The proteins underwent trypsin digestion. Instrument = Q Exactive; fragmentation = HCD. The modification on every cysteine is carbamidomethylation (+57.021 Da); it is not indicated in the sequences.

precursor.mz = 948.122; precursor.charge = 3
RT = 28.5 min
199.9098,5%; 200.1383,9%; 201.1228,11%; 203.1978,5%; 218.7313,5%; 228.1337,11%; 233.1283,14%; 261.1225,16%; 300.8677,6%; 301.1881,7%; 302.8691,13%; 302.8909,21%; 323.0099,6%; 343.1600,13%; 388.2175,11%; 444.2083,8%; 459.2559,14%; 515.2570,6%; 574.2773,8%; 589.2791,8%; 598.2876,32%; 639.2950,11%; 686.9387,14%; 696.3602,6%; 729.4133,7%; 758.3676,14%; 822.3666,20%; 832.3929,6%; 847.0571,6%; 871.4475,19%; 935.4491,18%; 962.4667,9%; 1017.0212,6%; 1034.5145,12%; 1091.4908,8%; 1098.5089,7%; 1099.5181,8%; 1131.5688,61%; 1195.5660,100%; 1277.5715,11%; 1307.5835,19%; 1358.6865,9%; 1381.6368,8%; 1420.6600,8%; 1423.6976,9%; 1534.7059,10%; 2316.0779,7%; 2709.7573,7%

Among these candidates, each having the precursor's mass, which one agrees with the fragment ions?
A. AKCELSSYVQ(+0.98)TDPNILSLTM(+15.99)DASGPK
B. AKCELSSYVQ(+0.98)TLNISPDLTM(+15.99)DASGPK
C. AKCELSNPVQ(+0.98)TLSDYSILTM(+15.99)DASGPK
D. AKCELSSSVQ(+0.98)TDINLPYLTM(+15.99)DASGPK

Answer D: AKCELSSSVQ(+0.98)TDINLPYLTM(+15.99)DASGPK. Matches (b and y ions) = 7 for A, 7 for B, 7 for C and 15 for D.

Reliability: very high
Peak labels: 1195.57 (y11), 1131.57 (y11-CH4SO), 598.29 (y11++), 822.37 (y8), 871.45 (y9-CH4SO), 1307.58 (b12), 935.45 (y9), 261.12 (PY internal), 758.37 (y8-CH4SO), 233.13 (PY-CO internal), 459.26 (y5), 343.16 (DIN internal), 1034.51 (y10-CH4SO), 228.13 (IN internal), 388.22 (y4), 201.12 (LS internal), 1534.71 (b14), 962.47 (b9), 1358.69 (y13-CH4SO), 200.14 (b2), 1099.52 (y10 M+1), 444.21 (TDIN internal), 1091.49 (b10), 1420.66 (b13), 589.28 (y11-H2O++), 574.28 (y6), 1098.51 (y10), 301.19 (y3)